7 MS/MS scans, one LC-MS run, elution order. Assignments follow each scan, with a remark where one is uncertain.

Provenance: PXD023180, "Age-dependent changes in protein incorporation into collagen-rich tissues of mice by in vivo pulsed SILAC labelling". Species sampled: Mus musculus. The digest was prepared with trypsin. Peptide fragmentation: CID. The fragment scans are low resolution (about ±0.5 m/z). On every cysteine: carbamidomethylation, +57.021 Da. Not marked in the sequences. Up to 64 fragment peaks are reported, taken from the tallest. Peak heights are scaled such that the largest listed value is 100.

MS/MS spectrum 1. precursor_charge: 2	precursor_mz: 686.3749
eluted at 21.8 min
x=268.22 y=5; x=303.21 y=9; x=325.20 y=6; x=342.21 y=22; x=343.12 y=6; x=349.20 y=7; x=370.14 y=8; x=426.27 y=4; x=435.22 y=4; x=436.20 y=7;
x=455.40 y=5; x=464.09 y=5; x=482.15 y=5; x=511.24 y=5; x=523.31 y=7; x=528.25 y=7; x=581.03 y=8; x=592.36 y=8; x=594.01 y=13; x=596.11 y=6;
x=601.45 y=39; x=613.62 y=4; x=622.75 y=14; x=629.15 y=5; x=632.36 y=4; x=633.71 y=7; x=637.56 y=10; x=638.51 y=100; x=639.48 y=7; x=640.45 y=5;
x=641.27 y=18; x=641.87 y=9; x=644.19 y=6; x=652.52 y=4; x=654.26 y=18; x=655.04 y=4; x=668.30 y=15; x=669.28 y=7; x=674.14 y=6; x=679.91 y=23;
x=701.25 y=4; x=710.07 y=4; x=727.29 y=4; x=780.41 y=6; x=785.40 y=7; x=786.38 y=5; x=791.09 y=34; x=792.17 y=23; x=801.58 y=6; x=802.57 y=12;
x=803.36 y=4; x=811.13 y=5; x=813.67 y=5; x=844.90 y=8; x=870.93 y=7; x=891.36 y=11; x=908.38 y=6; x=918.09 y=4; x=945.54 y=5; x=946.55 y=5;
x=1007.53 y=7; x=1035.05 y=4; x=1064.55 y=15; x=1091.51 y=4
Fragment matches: y5 at 523.31, y8 at 780.41, y9 at 908.38, y10 at 1007.53, y11 at 1064.55, y12++ at 601.45, b6 at 592.36, b11 at 1091.51, y9-NH3 at 891.36, b10-H2O at 945.54, a5 at 436.20
Candidates, best first: {"VAHGVQTGVNQAGK[+6.0201]": "99%"}
Formula: C51[13C]6H96N20O19
Share of listed intensity explained: 18%
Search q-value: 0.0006

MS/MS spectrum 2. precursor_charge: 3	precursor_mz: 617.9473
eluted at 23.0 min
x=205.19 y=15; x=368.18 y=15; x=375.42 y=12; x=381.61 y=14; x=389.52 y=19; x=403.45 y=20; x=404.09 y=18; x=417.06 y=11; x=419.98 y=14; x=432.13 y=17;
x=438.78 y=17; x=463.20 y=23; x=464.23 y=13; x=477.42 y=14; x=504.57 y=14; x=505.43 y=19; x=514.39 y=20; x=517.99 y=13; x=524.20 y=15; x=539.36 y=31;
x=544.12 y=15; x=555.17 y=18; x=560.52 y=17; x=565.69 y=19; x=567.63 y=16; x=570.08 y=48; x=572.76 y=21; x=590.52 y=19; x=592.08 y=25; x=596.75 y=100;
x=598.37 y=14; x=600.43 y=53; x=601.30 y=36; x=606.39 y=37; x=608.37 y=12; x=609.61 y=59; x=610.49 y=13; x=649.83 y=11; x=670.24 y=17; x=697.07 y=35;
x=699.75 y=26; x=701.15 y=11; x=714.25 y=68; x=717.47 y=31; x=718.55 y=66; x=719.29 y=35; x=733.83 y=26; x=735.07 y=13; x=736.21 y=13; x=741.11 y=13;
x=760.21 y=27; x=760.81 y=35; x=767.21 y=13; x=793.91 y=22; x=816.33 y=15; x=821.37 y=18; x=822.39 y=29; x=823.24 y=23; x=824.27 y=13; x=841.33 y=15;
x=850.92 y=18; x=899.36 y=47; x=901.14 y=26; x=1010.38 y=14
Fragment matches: y5 at 600.43, y7 at 714.25, y9 at 899.36, y10++ at 524.20, y15++ at 760.81, b2 at 205.19, b7++ at 368.18, b9++ at 477.42, b10 at 1010.38, b11++ at 570.08, b12++ or b6 at 598.37
Candidates, best first: {"FGQGAHHAFGQGGNM[+15.9949]ADK[+6.0201]": "99%"}
Formula: C72[13C]6H112N26O25S
Share of listed intensity explained: 22%
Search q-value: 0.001

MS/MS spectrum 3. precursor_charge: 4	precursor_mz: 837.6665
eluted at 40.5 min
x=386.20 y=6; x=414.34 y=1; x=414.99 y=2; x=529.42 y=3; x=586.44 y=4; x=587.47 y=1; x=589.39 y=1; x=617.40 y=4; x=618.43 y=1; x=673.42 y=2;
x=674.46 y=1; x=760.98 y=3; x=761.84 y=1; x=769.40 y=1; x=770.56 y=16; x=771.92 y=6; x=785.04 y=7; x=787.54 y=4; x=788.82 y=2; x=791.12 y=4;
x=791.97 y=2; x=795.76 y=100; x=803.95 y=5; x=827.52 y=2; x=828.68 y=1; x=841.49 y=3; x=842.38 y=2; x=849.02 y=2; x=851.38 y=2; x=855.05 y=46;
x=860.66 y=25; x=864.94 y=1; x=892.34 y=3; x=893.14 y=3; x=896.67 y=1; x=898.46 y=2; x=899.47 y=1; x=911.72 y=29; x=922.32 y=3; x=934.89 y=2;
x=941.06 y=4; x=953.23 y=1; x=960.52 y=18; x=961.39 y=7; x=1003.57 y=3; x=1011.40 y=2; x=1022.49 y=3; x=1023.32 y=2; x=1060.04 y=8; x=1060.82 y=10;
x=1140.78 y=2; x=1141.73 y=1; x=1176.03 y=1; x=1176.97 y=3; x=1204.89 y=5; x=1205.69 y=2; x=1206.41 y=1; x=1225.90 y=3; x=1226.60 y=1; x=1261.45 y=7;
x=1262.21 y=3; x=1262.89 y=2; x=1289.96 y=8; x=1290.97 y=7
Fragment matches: y5 at 529.42, y6 at 586.44, y8 at 770.56, y9 at 827.52, y10 at 898.46, y31+++ at 960.52, b6 at 617.40, b8 at 787.54, b27++ at 1261.45, b28++ at 1289.96, y6 13C at 587.47, b6 13C at 618.43, y9 13C at 828.68, y10 13C at 899.47
Candidates, best first: {"GLP[+15.9949]GEFGLP[+15.9949]GPAGPRGERGTP[+15.9949]GESGAAGPSGPIGSR": "30%"}

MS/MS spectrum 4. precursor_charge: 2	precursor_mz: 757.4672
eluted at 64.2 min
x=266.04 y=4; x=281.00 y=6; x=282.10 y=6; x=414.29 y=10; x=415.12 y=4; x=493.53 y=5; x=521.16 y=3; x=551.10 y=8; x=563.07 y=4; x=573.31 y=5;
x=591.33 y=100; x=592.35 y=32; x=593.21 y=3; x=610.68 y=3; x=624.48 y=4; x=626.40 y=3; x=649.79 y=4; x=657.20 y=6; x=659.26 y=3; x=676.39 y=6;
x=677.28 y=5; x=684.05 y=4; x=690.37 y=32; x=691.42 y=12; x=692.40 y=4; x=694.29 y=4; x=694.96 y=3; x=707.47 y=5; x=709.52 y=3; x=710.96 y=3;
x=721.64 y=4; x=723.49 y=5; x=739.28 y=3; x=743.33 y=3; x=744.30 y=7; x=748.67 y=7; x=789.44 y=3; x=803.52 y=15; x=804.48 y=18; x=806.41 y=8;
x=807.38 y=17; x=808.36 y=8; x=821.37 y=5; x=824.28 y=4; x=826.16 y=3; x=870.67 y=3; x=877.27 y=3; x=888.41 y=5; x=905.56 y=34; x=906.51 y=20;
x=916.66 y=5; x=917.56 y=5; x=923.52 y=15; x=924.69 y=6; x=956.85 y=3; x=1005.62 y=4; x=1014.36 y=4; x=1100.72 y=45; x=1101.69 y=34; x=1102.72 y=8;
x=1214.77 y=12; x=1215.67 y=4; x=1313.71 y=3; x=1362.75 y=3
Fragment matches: y5 at 591.33, y6 at 690.37, y7 at 803.52, y8 at 916.66, y10 at 1100.72, y10++ at 551.10, y11 at 1214.77, y12 at 1313.71, b4 at 414.29, b9 at 923.52, y5-H2O at 573.31, b3-H2O at 282.10, b7-NH3 at 694.29, b8-H2O at 806.41, b8-NH3 at 807.38, b9-H2O at 905.56, b4 13C at 415.12, y5 13C at 592.35, y6 13C at 691.42, b8-NH3 13C at 808.36, b9 13C at 924.69, y10 13C at 1101.69, y11 13C at 1215.67
Candidates, best first: {"VTVNPSLLVPLDLK[+6.0201]": "99%"}
Formula: C64[13C]6H122N16O20
Share of listed intensity explained: 68%
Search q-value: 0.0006

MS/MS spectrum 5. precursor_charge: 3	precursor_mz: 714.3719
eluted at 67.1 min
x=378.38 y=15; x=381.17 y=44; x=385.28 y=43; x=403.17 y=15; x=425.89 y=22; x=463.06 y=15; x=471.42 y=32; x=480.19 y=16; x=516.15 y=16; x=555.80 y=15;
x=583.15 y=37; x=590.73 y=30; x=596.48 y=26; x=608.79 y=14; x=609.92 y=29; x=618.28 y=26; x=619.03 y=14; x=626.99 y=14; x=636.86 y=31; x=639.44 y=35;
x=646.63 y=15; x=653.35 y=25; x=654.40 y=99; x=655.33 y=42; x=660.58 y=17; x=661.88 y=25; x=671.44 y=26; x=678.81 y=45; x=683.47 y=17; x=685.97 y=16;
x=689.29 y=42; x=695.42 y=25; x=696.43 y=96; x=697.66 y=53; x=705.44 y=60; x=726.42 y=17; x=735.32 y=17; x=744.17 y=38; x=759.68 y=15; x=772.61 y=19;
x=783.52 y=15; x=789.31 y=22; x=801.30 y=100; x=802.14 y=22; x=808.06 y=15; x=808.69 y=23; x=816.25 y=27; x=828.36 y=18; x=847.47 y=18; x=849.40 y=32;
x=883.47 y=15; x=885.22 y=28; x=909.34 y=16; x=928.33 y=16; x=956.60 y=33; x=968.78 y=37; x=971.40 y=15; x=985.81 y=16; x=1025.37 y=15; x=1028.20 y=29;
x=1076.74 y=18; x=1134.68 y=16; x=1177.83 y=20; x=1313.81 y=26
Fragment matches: y6 at 654.40, y7 at 801.30, y10 at 1134.68, y12++ at 689.29, b14++ at 744.17, b16++ at 816.25, y7-H2O at 783.52, y8-NH3 at 883.47, b13-H2O++ at 661.88, b14-H2O++ at 735.32, y6 13C at 655.33, y7 13C at 802.14
Candidates, best first: {"AVIGDHGDEIFSVFGSPFLK[+6.0201]": "40%"}

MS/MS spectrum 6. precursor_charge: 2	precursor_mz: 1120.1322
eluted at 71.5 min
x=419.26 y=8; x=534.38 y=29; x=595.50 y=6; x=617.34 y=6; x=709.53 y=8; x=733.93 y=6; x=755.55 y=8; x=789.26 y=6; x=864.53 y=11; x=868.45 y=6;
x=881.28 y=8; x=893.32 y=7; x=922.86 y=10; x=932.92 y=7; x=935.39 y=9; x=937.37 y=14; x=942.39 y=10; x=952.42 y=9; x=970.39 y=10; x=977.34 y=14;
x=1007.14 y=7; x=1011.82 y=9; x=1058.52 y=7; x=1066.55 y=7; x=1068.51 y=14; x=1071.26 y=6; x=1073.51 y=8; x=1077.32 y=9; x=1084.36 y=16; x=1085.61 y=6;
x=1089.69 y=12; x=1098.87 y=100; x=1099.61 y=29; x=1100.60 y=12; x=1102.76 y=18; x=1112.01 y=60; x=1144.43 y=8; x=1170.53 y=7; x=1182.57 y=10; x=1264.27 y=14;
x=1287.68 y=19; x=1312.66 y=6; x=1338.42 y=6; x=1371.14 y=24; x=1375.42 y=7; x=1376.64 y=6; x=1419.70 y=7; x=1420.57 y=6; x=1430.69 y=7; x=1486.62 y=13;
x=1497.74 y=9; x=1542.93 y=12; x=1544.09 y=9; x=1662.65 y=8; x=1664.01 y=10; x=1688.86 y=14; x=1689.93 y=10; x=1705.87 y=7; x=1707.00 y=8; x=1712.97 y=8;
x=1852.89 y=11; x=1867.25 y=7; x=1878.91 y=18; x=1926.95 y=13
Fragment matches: y4 at 534.38, y12 at 1287.68, y15 at 1542.93, y17 at 1712.97, y19 at 1926.95, b9 at 952.42, b17 at 1705.87, b18 at 1852.89, y10-H2O at 1058.52, b9-NH3 at 935.39, b17-NH3 at 1688.86, prec-NH3++ at 1112.01, y15 13C at 1544.09, b17-NH3 13C at 1689.93, b17 13C at 1707.00
Candidates, best first: {"[+43.0058]-RLTLLGGPTPNTGAALEFVLR": "30%"}

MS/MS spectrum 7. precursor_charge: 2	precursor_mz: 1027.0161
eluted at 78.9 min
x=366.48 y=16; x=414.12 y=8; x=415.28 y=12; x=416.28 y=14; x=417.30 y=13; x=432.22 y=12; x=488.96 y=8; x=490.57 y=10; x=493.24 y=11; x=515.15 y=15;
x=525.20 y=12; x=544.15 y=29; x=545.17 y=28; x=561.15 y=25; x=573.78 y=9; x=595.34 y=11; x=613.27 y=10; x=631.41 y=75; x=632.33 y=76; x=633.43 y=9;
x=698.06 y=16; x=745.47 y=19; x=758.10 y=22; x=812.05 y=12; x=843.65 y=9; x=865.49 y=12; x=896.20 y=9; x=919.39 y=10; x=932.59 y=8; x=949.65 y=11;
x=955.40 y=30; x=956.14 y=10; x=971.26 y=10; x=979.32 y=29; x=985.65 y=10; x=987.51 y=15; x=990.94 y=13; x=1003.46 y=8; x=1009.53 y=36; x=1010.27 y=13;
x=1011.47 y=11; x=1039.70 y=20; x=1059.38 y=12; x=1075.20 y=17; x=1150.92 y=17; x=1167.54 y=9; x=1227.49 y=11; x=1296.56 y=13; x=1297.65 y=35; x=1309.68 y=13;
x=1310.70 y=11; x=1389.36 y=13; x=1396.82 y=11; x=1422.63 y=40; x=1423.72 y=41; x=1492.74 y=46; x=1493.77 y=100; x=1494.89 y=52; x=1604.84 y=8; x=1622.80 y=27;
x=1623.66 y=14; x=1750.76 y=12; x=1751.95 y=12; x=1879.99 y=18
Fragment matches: y3 at 416.28, y4 at 544.15, y5 at 631.41, y10 at 1296.56, y12 at 1492.74, y16++ at 955.40, b4 at 432.22, b5 at 561.15, b11 at 1309.68, b12 at 1422.63, b15 at 1750.76, y5-H2O at 613.27, y8-NH3 at 1003.46, y13-NH3 at 1604.84, b4-H2O at 414.12, b11 13C at 1310.70, b12 13C at 1423.72, b15 13C at 1751.95
Candidates, best first: {"[+43.0058]-TSSLEPVFEEFISQLQR": "90%"}
Formula: C91H141N23O31
Share of listed intensity explained: 32%
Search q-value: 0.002